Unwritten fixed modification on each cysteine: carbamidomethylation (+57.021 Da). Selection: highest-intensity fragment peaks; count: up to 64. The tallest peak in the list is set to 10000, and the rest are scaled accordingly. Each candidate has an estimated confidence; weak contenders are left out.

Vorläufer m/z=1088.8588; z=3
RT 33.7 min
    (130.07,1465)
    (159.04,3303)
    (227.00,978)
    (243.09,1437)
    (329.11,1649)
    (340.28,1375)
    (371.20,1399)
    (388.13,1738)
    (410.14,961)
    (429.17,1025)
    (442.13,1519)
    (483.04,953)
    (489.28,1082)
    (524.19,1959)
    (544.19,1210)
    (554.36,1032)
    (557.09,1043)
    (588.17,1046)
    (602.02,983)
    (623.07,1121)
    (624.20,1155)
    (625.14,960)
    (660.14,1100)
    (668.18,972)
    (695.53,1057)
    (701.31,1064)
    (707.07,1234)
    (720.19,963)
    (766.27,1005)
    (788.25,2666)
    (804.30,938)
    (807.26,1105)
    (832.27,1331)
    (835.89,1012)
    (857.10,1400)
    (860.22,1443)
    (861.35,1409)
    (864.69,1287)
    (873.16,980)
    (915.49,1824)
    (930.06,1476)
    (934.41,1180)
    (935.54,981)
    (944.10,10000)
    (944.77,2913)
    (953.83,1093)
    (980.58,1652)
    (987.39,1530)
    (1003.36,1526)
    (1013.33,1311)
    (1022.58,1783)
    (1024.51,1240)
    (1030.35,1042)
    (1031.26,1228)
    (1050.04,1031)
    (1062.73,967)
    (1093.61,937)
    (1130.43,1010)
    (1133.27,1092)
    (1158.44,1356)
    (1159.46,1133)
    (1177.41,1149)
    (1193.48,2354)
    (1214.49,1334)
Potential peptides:
1. AAWIDYSAWINSPPQNSGIYDQENGVLQK (0.90)
Chemical formula: C147H214N38O47 | Error: +0.7 ppm | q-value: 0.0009 | Measured neutral mass: 3263.555 Da | Order not fixed by the main ion series: A1-W3, A8-I10, P13-I19, Q22-N24, G25-V26, L27-K29
Marked peaks: 944.10 is y(17)^2+; 159.04 is imm W; 1193.48 is y(10); 915.49 is y(8); 388.13 is y(3); 329.11 is b(3); 987.39 is y(18)^2+; 442.13 is b(4); 544.19 is y(5); 1177.41 is b(10); 807.26 is b(7); 557.09 is b(5); 1030.35 is y(9); 720.19 is b(6)

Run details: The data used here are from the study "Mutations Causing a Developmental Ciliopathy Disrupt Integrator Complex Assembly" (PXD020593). The study's record names Drosophila melanogaster and Homo sapiens. The digest was prepared with trypsin. Measurements were performed with Orbitrap Fusion as the instrument. Fragment masses are of low resolution, good to about 0.5 m/z.